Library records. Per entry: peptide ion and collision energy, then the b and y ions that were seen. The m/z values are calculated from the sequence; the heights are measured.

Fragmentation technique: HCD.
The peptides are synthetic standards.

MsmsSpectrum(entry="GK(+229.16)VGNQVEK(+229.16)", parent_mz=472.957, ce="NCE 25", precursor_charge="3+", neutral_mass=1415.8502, ms2={505.318: (100.0, "y2"), 604.387: (43.0, "y3"), 376.276: (25.0, "y1"), 407.243: (18.0, "b6++"), 514.355: (16.0, "b3"), 415.287: (14.0, "b2"), 456.777: (11.0, "b7++"), 571.377: (11.0, "b4"), 685.419: (11.0, "b5"), 343.213: (6.0, "b5++"), 732.445: (6.0, "y4"), 302.697: (4.0, "y3++"), 452.258: (4.0, "y6++"), 813.478: (4.0, "b6"), 366.726: (3.0, "y4++"), 501.793: (2.0, "y7++"), 521.298: (2.0, "b8++"), 253.163: (1.0, "y2++"), 846.488: (1.0, "y5")})

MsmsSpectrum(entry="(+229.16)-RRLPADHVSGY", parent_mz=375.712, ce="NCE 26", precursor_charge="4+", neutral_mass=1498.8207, ms2={469.790: (100.0, "b6++"), 538.320: (94.0, "b7++"), 359.216: (39.0, "b7+++"), 182.081: (30.0, "y1"), 313.529: (29.0, "b6+++"), 440.256: (21.0, "b10+++"), 421.249: (14.0, "b9+++"), 239.103: (13.0, "y2"), 392.238: (3.0, "b8+++"), 587.854: (2.0, "b8++"), 326.135: (1.0, "y3")})

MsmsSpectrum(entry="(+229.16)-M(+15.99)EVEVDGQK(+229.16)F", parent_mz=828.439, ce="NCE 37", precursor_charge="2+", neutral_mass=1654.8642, ms2={708.424: (100.0, "y4"), 523.344: (32.0, "y2"), 823.451: (26.0, "y5"), 922.520: (18.0, "y6"), 1051.562: (17.0, "y7"), 1150.631: (13.0, "y8"), 1279.673: (11.0, "y9"), 506.248: (10.0, "b2"), 651.403: (8.0, "y3"), 377.206: (7.0, "b1"), 734.359: (6.0, "b4"), 948.455: (5.0, "b6"), 605.317: (4.0, "b3"), 745.900: (2.0, "b9++"), 833.428: (2.0, "b5")})

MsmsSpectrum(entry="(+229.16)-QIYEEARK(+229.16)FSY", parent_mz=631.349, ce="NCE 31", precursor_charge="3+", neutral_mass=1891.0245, ms2={500.793: (100.0, "y6++"), 892.461: (45.0, "b5"), 565.314: (31.0, "y7++"), 763.419: (28.0, "b4"), 767.909: (21.0, "y10++"), 471.313: (16.0, "b2"), 634.376: (15.0, "b3"), 358.229: (14.0, "b1"), 773.440: (9.0, "y4"), 711.367: (8.0, "y9++"), 182.081: (4.0, "y1"), 560.303: (4.0, "b7++"), 629.835: (4.0, "y8++"), 120.081: (3.0, "imm F"), 269.113: (3.0, "y2"), 963.498: (2.0, "b6")})

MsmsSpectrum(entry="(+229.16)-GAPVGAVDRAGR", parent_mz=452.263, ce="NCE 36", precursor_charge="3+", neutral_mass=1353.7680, ms2={358.229: (100.0, "b2"), 230.143: (52.0, "y4++"), 611.371: (41.0, "b5"), 499.281: (39.0, "y10++"), 175.119: (27.0, "y1"), 682.409: (24.0, "b6"), 303.178: (17.0, "y3"), 590.835: (13.0, "b11++"), 554.350: (12.0, "b4"), 896.504: (11.0, "b8"), 459.279: (10.0, "y4"), 534.799: (9.0, "y11++"), 801.433: (7.0, "y8"), 287.192: (6.0, "b1"), 401.220: (6.0, "y8++"), 455.282: (6.0, "b3"), 526.806: (6.0, "b9++"), 232.140: (4.0, "y2"), 372.709: (4.0, "y7++"), 574.306: (3.0, "y5"), 673.374: (3.0, "y6"), 744.411: (3.0, "y7"), 781.477: (3.0, "b7"), 997.554: (3.0, "y10"), 287.656: (2.0, "y5++"), 337.191: (2.0, "y6++"), 450.754: (2.0, "y9++"), 900.501: (2.0, "y9"), 562.325: (1.0, "b10++")})

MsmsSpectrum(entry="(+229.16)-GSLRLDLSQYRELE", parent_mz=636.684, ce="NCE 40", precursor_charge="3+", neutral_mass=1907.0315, ms2={436.264: (100.0, "b6++"), 322.208: (27.0, "b4++"), 600.351: (27.0, "b9++"), 374.224: (20.0, "b2"), 487.308: (18.0, "b3"), 1037.526: (17.0, "y8"), 148.060: (16.0, "y1"), 924.442: (14.0, "y7"), 536.322: (13.0, "b8++"), 261.145: (8.0, "y2"), 681.883: (8.0, "b10++"), 492.806: (7.0, "b7++"), 709.352: (7.0, "y5"), 546.288: (5.0, "y4"), 837.410: (5.0, "y6"), 287.192: (4.0, "b1"), 811.431: (4.0, "y13++"), 1152.553: (4.0, "y9"), 378.750: (3.0, "b5++"), 1265.637: (2.0, "y10")})

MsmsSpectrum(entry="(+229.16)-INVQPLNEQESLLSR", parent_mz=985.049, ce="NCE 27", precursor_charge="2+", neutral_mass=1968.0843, ms2={684.424: (100.0, "b4"), 343.254: (56.0, "b1"), 1285.675: (50.0, "y11"), 556.366: (47.0, "b3"), 457.297: (28.0, "b2"), 575.351: (20.0, "y5"), 1626.845: (17.0, "y14"), 832.452: (16.0, "y7"), 175.119: (14.0, "y1"), 1413.733: (14.0, "y12"), 262.151: (7.0, "y2"), 894.561: (7.0, "b6"), 1137.646: (7.0, "b8"), 1394.748: (7.0, "b10"), 961.495: (6.0, "y8"), 1008.604: (6.0, "b7"), 1075.538: (6.0, "y9"), 704.394: (5.0, "y6"), 1512.802: (5.0, "y13"), 375.235: (4.0, "y3"), 813.926: (3.0, "y14++"), 1188.622: (3.0, "y10"), 1265.705: (3.0, "b9")})

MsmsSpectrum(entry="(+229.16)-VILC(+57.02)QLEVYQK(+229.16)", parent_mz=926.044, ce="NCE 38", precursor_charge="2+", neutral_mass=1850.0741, ms2={329.239: (100.0, "b1"), 442.323: (80.0, "b2"), 667.398: (53.0, "y3"), 376.276: (42.0, "y1"), 555.407: (42.0, "b3"), 843.496: (36.0, "b5"), 1085.623: (35.0, "b7"), 504.334: (29.0, "y2"), 766.466: (28.0, "y4"), 956.580: (21.0, "b6"), 715.437: (19.0, "b4"), 895.509: (19.0, "y5"), 1184.691: (18.0, "b8"), 1296.682: (16.0, "y8"), 1008.593: (14.0, "y6"), 1409.766: (13.0, "y9"), 1522.850: (9.0, "y10"), 1136.651: (7.0, "y7"), 1347.754: (5.0, "b9"), 1475.813: (2.0, "b10")})

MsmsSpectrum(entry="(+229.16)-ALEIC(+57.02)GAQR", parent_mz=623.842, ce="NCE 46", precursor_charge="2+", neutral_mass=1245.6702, ms2={543.334: (100.0, "b3"), 175.119: (52.0, "y1"), 301.207: (49.0, "b1"), 414.291: (36.0, "b2"), 656.418: (19.0, "b4"), 704.351: (12.0, "y6"), 431.236: (10.0, "y4"), 873.470: (8.0, "b6"), 591.267: (7.0, "y5"), 816.449: (7.0, "b5"), 303.178: (5.0, "y2"), 833.393: (4.0, "y7"), 946.477: (3.0, "y8"), 944.507: (1.0, "b7")})

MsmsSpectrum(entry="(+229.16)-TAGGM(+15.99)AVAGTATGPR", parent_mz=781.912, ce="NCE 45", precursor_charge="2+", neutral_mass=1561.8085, ms2={331.218: (100.0, "b1"), 329.193: (85.1, "y3"), 900.490: (63.2, "y10"), 501.278: (59.8, "y5"), 516.298: (58.6, "b4"), 402.255: (44.8, "b2"), 175.119: (43.7, "y1"), 272.172: (32.2, "y2"), 459.276: (31.0, "b3"), 730.384: (29.9, "y8"), 659.347: (23.0, "y7"), 829.453: (23.0, "y9"), 430.241: (21.8, "y4"), 734.370: (20.7, "b6"), 663.333: (17.2, "b5"), 602.326: (11.5, "y6"), 833.439: (4.6, "b7"), 904.476: (3.4, "b8"), 961.497: (2.3, "b9"), 1062.545: (1.1, "b10")})

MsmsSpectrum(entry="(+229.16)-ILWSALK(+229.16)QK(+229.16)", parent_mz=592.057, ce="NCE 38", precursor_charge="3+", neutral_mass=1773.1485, ms2={716.458: (100.0, "y8++"), 343.254: (80.0, "b1"), 659.916: (80.0, "y7++"), 566.876: (60.0, "y6++"), 376.276: (40.0, "y1"), 431.300: (40.0, "y3++"), 456.338: (40.0, "b2"), 504.334: (40.0, "y2"), 635.918: (20.0, "b7++"), 642.418: (20.0, "b3"), 800.487: (20.0, "b5")})

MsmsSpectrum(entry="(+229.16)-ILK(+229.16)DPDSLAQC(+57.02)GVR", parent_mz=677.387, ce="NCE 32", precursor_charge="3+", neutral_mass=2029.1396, ms2={464.815: (100.0, "b4++"), 1102.531: (29.0, "y10"), 570.855: (21.0, "b6++"), 890.451: (14.0, "y8"), 175.119: (5.0, "y1"), 343.254: (5.0, "b1"), 844.454: (5.0, "y13++"), 670.913: (4.0, "b8++"), 706.432: (4.0, "b9++"), 770.461: (4.0, "b10++"), 407.302: (3.0, "b3++"), 614.371: (3.0, "b7++"), 456.338: (2.0, "b2"), 690.335: (2.0, "y6"), 787.912: (2.0, "y12++"), 878.987: (2.0, "b12++"), 619.298: (1.0, "y5"), 803.419: (1.0, "y7"), 1217.558: (1.0, "y11")})

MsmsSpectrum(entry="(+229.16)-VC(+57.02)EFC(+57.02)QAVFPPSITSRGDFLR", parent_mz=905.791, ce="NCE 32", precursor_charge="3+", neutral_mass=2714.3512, ms2={673.365: (100.0, "y12++"), 435.271: (92.0, "y3"), 175.119: (55.0, "y1"), 1141.051: (51.0, "b18++"), 329.239: (34.0, "b1"), 746.899: (32.0, "y13++"), 765.380: (32.0, "b4"), 618.312: (25.0, "b3"), 1124.507: (25.0, "b7"), 1223.575: (25.0, "b8"), 1194.067: (22.0, "y20++"), 1370.643: (20.0, "b9"), 1271.127: (17.0, "b20++"), 1345.722: (16.0, "y12"), 925.411: (14.0, "b5"), 1049.531: (11.0, "y18++"), 1053.469: (10.0, "b6"), 489.269: (9.0, "b2"), 796.433: (9.0, "y14++"), 831.952: (8.0, "y15++"), 975.996: (8.0, "y17++"), 607.320: (7.0, "y5"), 1114.052: (7.0, "y19++"), 1214.585: (6.0, "b19++"), 895.981: (5.0, "y16++"), 1055.027: (5.0, "b16++"), 425.730: (4.0, "y7++")})